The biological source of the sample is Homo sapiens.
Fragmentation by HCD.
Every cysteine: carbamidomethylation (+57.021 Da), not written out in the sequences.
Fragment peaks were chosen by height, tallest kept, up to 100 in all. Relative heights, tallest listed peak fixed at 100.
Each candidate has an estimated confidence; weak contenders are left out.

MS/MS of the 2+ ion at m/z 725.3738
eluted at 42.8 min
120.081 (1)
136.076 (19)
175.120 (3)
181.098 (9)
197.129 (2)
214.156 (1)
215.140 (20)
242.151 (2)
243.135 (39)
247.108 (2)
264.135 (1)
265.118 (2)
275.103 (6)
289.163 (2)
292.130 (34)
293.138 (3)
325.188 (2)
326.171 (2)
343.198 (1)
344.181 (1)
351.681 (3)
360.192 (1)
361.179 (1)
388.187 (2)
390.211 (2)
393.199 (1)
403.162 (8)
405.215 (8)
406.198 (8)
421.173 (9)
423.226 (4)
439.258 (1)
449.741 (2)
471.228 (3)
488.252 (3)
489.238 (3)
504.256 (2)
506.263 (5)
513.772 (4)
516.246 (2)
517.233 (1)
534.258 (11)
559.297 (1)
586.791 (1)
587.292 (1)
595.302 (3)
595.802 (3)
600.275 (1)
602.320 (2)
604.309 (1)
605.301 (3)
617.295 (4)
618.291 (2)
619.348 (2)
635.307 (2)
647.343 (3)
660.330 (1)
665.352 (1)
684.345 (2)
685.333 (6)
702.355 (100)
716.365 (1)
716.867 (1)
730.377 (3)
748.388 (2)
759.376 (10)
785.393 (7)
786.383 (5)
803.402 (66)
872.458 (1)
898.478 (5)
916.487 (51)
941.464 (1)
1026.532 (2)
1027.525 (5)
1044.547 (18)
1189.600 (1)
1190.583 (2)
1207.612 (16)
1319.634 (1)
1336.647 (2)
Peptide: IEYQLTPTNTNR
Est. probability: 99%
Lower-ranked matches: none close
Modifications: none
Chemical formula: C62H100N18O22
Calculated monoisotopic mass: 1448.7260 Da
Precursor error: +4.9 ppm
Matched intensity: 87%
Source protein: Sorting nexin-9 (SNX9, Q9Y5X1)
Residues: 270-281
Organism: Homo sapiens
Measured neutral mass: 1448.733 Da
Stretches of unproven order: none
Peak assignments: 175.120 y1, 289.163 y2, 390.211 y3, 504.256 y4, 605.301 y5, 702.355 y6, 351.681 y6++, 803.402 y7, 916.487 y8, 1044.547 y9, 1207.612 y10, 604.309 y10++, 1336.647 y11, 243.135 b2, 406.198 b3, 534.258 b4, 647.343 b5, 748.388 b6, 587.292 y5-H2O, 684.345 y6-H2O, 685.333 y6-NH3, 785.393 y7-H2O, 786.383 y7-NH3, 393.199 y7-H2O++, 898.478 y8-H2O, 449.741 y8-H2O++, 1026.532 y9-H2O, 1027.525 y9-NH3, 513.772 y9-H2O++, 1189.600 y10-H2O, 1190.583 y10-NH3, 595.302 y10-H2O++, 1319.634 y11-NH3, 388.187 b3-H2O, 516.246 b4-H2O, 517.233 b4-NH3, 730.377 b6-H2O, 215.140 a2, 506.263 a4, 619.348 a5, 716.365 precursor-H2O++, 214.156 internal-QL-CO, 242.151 internal-QL, 264.135 internal-YQ-CO, 292.130 internal-YQ, 325.188 internal-QLT-H2O, 343.198 internal-QLT, 403.162 internal-EYQ-H2O, 405.215 internal-YQL, 421.173 internal-EYQ, 136.076 Imm-Y, 595.802 y10-H2O++ isotope, 716.867 precursor-H2O++ isotope